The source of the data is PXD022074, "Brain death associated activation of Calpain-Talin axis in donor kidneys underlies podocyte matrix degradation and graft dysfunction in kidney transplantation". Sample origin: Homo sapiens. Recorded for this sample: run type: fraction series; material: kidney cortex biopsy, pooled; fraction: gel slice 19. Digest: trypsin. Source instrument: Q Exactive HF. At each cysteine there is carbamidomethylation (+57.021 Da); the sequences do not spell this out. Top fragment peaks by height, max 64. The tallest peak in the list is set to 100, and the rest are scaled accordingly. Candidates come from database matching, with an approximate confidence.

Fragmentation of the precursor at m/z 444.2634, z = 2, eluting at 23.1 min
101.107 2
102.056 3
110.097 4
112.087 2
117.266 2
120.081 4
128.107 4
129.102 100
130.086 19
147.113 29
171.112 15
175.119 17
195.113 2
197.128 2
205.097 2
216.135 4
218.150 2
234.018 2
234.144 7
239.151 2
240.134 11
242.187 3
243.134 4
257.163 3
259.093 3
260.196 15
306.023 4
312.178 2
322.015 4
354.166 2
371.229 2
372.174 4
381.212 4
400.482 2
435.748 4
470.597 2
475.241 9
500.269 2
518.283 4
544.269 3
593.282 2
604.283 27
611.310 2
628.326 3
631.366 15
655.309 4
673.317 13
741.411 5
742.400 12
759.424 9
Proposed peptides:
#1 KQIEELK - fairly high
Mods: none | Elemental formula: C39H70N10O13 | Calculated monoisotopic mass: 886.5124 Da | Precursor error: -0.2 ppm
Ion assignments: y1 +K = 147.113, y2 +L = 260.196, y4 +EE = 518.283, y5 +I = 631.366, y6 +Q = 759.424, b2 +KQ = 257.163, b5 +IEE = 628.326, b6 +L = 741.411, y1-H2O = 129.102, y1-NH3 = 130.086, y2-H2O = 242.187, y3-H2O = 371.229, y4-H2O = 500.269, y6-NH3 = 742.400, b2-H2O = 239.151, b2-NH3 = 240.134, b5-NH3 = 611.310, a1 = 101.107, parent-NH3 2+ = 435.748, int IEE-H2O = 354.166, int IEE = 372.174, imm(E) = 102.056